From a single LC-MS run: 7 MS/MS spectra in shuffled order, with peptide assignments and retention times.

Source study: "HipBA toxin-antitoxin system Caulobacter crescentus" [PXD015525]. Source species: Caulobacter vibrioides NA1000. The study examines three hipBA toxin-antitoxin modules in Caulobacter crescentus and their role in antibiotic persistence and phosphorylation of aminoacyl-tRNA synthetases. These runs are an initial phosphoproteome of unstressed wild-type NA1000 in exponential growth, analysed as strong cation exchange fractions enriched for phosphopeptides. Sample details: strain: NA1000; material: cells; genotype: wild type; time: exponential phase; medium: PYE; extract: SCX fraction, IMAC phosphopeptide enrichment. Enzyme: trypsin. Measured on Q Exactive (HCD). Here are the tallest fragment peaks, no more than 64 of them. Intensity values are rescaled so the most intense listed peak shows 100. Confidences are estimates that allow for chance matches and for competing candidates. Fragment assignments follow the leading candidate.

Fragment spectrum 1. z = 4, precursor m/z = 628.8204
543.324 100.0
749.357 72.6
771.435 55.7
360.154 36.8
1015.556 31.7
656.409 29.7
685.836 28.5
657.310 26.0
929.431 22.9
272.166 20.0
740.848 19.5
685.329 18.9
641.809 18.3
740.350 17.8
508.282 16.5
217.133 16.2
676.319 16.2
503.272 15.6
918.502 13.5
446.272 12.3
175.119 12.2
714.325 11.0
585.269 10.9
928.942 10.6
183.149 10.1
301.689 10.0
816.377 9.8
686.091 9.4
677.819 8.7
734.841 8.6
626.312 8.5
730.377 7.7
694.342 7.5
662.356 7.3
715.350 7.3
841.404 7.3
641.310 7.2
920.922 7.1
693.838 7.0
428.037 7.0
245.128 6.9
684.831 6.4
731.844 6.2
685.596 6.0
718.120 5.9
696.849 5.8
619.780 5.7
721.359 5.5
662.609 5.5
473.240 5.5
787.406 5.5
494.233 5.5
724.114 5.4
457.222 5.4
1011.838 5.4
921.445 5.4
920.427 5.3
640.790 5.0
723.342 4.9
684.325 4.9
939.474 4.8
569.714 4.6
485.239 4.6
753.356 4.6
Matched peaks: 175.119: y1 | 217.133: int PF-CO | 245.128: int PF | 272.166: y5++ | 360.154: int PFD | 446.272: y4 | 457.222: b12+++ | 473.240: int PFDL | 508.282: y9++ | 543.324: y5 | 585.269: b10++ | 641.809: b11++ | 656.409: y6 | 657.310: b5 | 676.319: b12-H2O++ | 685.329: b12++ | 685.836: b12++ isotope | 714.325: b6 | 740.350: b13-H2O++ | 740.848: b13-NH3++ | 749.357: b13++ | 771.435: y7 | 918.502: y8 | 939.474: b8 | 1015.556: y9
Ranking:
1. AERYHGPKDDLSQPFDLPTAVR (prob. 0.99)
Elution time: 22.3 minutes

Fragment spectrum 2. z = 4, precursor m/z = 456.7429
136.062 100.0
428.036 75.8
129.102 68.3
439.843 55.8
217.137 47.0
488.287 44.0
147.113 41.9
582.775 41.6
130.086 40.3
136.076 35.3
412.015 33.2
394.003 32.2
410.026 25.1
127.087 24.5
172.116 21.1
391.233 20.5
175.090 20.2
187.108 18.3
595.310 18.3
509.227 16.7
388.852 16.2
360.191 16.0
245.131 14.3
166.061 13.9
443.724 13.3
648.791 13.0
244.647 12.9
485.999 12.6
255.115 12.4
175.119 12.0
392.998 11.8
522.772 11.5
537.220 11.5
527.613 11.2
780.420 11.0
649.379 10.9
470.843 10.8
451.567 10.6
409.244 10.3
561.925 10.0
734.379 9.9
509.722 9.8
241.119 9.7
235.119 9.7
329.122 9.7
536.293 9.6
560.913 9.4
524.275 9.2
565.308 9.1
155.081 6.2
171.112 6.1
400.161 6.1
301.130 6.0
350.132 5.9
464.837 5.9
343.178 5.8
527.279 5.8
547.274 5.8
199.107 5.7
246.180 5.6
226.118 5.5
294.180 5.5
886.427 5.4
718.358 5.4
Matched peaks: 129.102: y1-H2O | 130.086: y1-NH3 | 147.113: y1 | 217.137: a2 | 244.647: y4++ | 245.131: b2 | 294.180: y2 | 391.233: y3 | 488.287: y4 | 522.772: y9++ | 527.279: y13+++ | 536.293: int IERH | 547.274: b9++ | 780.420: b6
Ranking:
1. MLIERHPTDDKPPFK (prob. 0.99)
Elution time: 16.6 minutes

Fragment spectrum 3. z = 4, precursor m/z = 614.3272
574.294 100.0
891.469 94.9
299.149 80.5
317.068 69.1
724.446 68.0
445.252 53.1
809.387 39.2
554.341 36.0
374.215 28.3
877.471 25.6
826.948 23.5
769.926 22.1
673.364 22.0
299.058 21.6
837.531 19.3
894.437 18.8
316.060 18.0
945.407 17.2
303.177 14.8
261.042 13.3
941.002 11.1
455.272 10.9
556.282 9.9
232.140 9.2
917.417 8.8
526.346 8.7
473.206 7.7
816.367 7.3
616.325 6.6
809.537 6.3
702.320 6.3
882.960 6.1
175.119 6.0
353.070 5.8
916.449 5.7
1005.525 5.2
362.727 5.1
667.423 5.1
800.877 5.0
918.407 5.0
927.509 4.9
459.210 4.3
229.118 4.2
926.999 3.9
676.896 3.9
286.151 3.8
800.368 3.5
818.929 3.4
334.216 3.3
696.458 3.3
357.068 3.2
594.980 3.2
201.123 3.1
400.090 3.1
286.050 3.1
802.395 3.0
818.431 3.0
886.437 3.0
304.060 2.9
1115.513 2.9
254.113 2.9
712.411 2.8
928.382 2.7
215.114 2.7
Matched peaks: 175.119: y1 | 201.123: int EV-CO | 215.114: y2-NH3 | 229.118: int EV | 232.140: y2 | 286.151: y3-NH3 | 303.177: y3 | 334.216: b6++ | 362.727: b7++ | 374.215: y4 | 445.252: y5 | 455.272: b4 | 526.346: a5 | 554.341: b5 | 556.282: y6-H2O | 574.294: y6 | 667.423: b6 | 673.364: y7 | 676.896: b12++ | 702.320: int PFRDAD | 712.411: b13++ | 724.446: b7 | 769.926: b14++ | 800.877: y15-NH3++ | 809.387: y15++ | 809.537: a8 | 818.431: b15-NH3++ | 818.929: b15-NH3++ isotope | 826.948: b15++ | 837.531: b8 | 882.960: b16-NH3++ | 891.469: b16++ | 894.437: y17++ | 916.449: y9 | 941.002: b17++ | 1005.525: b18++
Ranking:
1. RLANVLGLPFRDADNEVEAAAGR (prob. 0.99)
Elution time: 27.2 minutes

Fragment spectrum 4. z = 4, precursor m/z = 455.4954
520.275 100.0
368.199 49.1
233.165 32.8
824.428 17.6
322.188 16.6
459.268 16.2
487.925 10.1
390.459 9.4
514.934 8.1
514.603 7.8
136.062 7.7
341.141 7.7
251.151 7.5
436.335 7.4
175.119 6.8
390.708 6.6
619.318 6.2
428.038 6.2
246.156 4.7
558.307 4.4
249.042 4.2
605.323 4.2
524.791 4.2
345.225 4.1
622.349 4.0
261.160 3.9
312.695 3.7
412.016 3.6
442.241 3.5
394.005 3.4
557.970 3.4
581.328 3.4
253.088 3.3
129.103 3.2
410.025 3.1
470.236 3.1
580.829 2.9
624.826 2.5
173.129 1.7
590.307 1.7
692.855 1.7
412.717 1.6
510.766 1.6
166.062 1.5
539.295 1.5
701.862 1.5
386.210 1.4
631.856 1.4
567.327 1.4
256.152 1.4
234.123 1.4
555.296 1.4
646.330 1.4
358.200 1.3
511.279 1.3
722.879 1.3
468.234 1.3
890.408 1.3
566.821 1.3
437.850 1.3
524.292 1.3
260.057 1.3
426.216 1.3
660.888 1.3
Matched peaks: 175.119: y1 | 233.165: a2 | 261.160: b2 | 322.188: y2 | 368.199: y6++ | 390.459: y14++++ | 390.708: y14++++ isotope | 442.241: int GREV | 487.925: y13+++ | 510.766: y9++ | 520.275: y14+++ | 539.295: int PGREV | 557.970: y15+++ | 558.307: y15+++ isotope | 590.307: y4-NH3 | 624.826: y11++ | 890.408: y8-NH3
Ranking:
1. FLPGREVLGDGAREFR (prob. 0.99)
Elution time: 21.9 minutes

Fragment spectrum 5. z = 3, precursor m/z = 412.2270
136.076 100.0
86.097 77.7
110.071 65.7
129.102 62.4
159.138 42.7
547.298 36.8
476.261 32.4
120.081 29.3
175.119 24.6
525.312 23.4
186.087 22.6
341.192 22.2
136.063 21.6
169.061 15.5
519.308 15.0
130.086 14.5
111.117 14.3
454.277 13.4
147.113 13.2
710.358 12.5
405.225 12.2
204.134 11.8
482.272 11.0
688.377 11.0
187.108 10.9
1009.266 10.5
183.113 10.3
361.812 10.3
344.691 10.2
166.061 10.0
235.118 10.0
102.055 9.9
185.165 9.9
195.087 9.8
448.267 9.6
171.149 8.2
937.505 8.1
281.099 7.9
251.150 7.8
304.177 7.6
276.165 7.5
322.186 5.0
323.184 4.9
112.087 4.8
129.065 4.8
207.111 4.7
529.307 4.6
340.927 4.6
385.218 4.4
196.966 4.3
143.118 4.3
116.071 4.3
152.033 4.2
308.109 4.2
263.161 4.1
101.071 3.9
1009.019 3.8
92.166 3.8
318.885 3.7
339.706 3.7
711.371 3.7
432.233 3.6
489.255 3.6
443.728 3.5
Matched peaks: 86.097: imm(L/I) | 110.071: imm(H) | 112.087: imm(R-NH3) | 120.081: imm(F) | 129.102: y1-H2O | 130.086: y1-NH3 | 136.076: imm(Y) | 147.113: y1 | 187.108: y2-NH3 | 195.087: int HG | 204.134: y2 | 251.150: int LH | 263.161: y5++ | 304.177: b2 | 322.186: int ALH | 323.184: y3-H2O | 341.192: y3 | 344.691: y6++ | 405.225: b3 | 448.267: a4 | 454.277: y4 | 476.261: b4 | 525.312: y5 | 547.298: b5 | 688.377: y6 | 710.358: b6
Ranking:
1. RFTAAYALHGK (prob. 0.99)
Elution time: 15.8 minutes

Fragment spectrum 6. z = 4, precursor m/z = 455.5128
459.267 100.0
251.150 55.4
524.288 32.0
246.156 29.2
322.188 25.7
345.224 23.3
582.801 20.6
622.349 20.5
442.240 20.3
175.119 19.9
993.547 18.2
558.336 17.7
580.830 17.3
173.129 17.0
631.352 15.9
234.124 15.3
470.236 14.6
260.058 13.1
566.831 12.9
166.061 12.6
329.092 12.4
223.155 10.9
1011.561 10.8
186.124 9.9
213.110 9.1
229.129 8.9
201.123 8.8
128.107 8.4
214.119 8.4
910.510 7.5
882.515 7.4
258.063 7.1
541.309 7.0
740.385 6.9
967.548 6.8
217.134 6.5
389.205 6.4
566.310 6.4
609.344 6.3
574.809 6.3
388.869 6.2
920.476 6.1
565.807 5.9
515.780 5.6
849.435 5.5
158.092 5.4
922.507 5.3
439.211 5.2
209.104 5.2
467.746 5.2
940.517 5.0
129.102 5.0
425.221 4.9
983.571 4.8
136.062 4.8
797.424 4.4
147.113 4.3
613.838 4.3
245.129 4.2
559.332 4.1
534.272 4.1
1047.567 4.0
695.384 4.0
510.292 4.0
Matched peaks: 158.092: y1-NH3 | 173.129: int TV-CO | 175.119: y1 | 186.124: int VN-CO | 201.123: int TV | 209.104: int HA | 214.119: int VN | 223.155: a2 | 229.129: y2-NH3 | 246.156: y2 | 251.150: b2 | 322.188: b3 | 345.224: y3 | 442.240: y4-NH3 | 459.267: y4 | 515.780: b10-NH3++ | 524.288: b10++ | 541.309: y5-NH3 | 558.336: y5 | 580.830: b11++ | 622.349: b12-H2O++ | 631.352: b12++ | 1047.567: b10
Ranking:
1. LHALNGLRDGLTVNVAR (prob. 0.99)
Elution time: 21.6 minutes

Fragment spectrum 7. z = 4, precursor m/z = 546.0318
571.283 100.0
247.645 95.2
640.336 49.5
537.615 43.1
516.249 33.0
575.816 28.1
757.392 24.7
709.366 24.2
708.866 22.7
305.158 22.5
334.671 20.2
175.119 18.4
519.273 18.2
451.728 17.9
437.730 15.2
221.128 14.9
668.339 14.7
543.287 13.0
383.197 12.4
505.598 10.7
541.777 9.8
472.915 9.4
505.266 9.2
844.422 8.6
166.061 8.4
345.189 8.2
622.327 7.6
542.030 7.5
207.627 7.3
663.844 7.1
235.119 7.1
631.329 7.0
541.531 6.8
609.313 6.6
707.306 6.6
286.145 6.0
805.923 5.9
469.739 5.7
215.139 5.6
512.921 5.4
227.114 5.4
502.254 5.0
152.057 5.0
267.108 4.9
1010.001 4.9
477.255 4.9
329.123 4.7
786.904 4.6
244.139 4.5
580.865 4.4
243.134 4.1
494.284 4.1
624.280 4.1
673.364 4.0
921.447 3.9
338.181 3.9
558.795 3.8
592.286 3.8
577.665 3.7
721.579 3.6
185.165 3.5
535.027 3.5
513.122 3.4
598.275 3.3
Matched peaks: 175.119: y1 | 215.139: int TL | 227.114: b2-NH3 | 235.119: int PH | 243.134: int EI | 244.139: b2 | 247.645: y3++ | 267.108: int HE | 286.145: b5++ | 305.158: y4++ | 334.671: b6++ | 345.189: b3 | 383.197: b7++ | 451.728: b8++ | 469.739: y7++ | 472.915: y11+++ | 477.255: y3-NH3 | 494.284: y3 | 505.266: y12+++ | 505.598: y12+++ isotope | 516.249: b9++ | 519.273: y8++ | 537.615: y13+++ | 541.531: p-H2O++++ | 541.777: p-NH3++++ | 542.030: p-NH3++++ isotope | 543.287: a5 | 571.283: b5 | 575.816: y9++ | 592.286: y4-NH3 | 609.313: y4 | 622.327: b11++ | 631.329: y10-H2O++ | 640.336: y10++ | 663.844: b12-H2O++ | 668.339: b6 | 673.364: int PPHEIV | 707.306: y5-NH3 | 708.866: y11++ | 709.366: y11++ isotope | 757.392: y12++ | 786.904: b14++ | 805.923: y13++ | 844.422: b15++ | 921.447: y7-NH3
Ranking:
1. SRTPEPPHEIVTLDDYRR (prob. 0.99)
Elution time: 19.1 minutes